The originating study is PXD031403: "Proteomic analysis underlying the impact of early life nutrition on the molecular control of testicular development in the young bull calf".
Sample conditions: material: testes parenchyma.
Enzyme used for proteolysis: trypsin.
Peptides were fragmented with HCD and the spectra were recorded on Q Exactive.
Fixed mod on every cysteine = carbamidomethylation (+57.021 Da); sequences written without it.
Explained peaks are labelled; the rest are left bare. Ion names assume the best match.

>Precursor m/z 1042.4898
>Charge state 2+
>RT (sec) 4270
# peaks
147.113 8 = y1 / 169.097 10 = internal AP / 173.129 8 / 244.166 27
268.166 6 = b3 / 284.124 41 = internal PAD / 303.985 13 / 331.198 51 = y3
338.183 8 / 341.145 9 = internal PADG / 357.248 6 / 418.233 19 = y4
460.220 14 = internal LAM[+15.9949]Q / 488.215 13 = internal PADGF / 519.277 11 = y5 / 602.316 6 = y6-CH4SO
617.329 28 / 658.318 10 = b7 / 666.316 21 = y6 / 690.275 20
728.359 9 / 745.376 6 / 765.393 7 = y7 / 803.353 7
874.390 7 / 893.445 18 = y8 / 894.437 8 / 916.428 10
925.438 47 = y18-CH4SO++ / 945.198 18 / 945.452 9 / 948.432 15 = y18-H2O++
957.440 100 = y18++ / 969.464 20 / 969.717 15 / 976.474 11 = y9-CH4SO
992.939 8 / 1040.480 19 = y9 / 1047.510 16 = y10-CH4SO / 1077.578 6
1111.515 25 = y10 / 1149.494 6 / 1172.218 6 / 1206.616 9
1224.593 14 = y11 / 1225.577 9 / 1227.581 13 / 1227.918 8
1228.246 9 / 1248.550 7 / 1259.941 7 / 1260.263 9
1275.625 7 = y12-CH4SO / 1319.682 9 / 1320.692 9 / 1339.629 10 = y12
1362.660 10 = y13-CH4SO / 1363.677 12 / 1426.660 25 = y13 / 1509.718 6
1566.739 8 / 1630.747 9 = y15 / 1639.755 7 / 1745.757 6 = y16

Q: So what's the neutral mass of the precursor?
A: The neutral mass is 2082.965 Da, from (m/z − 1.00728) × 2.

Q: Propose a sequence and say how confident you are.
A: VAPADGFSDLAM[+15.9949]QVM[+15.9949]TSPSK
Match probability: 0.99

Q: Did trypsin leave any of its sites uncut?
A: No site was missed.